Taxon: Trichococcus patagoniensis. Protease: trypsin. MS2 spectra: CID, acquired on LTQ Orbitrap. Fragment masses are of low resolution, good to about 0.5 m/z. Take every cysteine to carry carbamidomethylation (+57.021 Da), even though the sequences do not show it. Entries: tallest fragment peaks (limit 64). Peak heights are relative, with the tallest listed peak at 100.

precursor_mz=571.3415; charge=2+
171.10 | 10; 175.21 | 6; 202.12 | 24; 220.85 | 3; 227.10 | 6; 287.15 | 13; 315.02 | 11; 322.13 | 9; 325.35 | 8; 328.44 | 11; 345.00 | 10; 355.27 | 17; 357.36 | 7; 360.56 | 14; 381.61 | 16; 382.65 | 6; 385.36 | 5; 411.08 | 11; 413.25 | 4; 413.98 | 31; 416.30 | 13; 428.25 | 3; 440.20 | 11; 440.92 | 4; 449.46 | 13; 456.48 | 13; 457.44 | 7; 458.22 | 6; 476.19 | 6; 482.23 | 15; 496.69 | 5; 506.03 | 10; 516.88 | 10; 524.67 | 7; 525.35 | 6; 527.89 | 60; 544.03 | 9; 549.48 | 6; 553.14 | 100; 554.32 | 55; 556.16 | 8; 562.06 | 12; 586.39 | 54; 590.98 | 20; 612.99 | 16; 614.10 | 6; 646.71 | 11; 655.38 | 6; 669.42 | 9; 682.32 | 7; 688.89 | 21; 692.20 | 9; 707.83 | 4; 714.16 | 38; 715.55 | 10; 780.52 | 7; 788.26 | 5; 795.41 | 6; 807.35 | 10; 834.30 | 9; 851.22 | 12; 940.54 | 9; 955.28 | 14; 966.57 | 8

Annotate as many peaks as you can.
175.21 → y1
345.00 → y3
416.30 → y4
586.39 → y6
714.16 → y7
413.98 → y8++
940.54 → y9
527.89 → y10++
202.12 → b2
315.02 → b3
428.25 → b4
556.16 → b5
411.08 → b4-NH3
780.52 → b8-NH3
287.15 → a3

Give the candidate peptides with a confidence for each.
SNLIQGIAAVR
Match confidence: near certain, 99%

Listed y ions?
y1, y3, y4, y6, y7, y8, y9 and y10.

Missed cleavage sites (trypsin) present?
No missed cleavages.

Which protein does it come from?
Phospho-2-dehydro-3-deoxyheptonate aldolase (C8U37_11281, A0A2T5IJ43), residues 111 to 121.